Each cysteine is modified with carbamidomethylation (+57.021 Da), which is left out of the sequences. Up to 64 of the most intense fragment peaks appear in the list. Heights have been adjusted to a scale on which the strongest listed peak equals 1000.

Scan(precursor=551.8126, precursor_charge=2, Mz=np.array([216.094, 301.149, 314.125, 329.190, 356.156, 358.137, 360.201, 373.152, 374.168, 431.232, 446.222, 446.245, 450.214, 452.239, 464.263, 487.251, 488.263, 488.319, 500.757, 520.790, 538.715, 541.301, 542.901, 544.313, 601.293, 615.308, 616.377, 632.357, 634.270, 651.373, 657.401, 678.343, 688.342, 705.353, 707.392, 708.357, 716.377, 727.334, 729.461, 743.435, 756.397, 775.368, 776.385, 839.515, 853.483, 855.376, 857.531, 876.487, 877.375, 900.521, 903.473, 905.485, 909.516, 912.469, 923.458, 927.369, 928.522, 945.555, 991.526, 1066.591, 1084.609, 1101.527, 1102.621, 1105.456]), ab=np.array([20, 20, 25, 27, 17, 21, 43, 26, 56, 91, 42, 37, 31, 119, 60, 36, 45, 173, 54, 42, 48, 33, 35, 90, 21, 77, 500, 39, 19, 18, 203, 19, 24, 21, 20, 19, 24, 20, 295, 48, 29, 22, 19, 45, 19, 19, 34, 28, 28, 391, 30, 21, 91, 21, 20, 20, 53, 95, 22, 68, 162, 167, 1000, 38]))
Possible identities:
1. SASQIQVK[hydroxyisobutyryl]R | 0.90
Modified residues: hydroxyisobutyrylation on K8; Theoretical neutral mass: 1101.6142 Da; Mass error: -3.2 ppm; Intensity explained: 45%; Bond coverage: 4 of 8; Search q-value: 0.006; From protein: Spectrin alpha chain, non-erythrocytic 1 (Sptan1, P16546); Location: 328-336; Organism: Mus musculus; Measured neutral mass: 1101.611 Da
Ions assigned: 488.319: y3; 616.377: y4; 729.461: y5; 857.531: y6; 374.168: b4; 487.251: b5; 615.308: b6; 464.263: y7-NH3++; 356.156: b4-H2O; 1102.621: precursor

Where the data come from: The material is from Mus musculus. The sample: material: kidney. Protease: trypsin. Instrument of acquisition: timsTOF Pro. Multiply charged fragments may be listed at their singly charged m/z, since the data were charge-deconvoluted.